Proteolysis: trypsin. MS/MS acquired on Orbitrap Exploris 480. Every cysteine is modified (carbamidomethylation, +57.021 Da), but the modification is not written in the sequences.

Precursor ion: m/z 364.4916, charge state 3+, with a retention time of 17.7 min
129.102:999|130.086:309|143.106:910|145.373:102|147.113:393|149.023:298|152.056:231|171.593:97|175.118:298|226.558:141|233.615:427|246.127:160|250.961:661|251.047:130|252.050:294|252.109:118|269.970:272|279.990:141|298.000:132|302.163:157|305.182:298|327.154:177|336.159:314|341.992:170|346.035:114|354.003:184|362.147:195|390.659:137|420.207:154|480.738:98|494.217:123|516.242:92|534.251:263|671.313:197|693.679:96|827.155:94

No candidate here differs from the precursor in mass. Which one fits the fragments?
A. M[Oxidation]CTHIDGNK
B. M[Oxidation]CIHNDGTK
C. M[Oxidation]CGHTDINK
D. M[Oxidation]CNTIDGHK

Candidate B: M[Oxidation]CIHNDGTK. The b and y ion matches total 1 for A, 6 for B, 1 for C and 1 for D.

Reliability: very strong, 99%
Fragment annotation: 129.102 is y1-H2O | 147.113 is y1 | 336.159 is y6++ | 130.086 is y1-NH3 | 305.182 is y3 | 534.251 is y5 | 671.313 is y6 | 327.154 is y6-H2O++ | 420.207 is y4 | 494.217 is b4-CH4SO | 516.242 is y5-H2O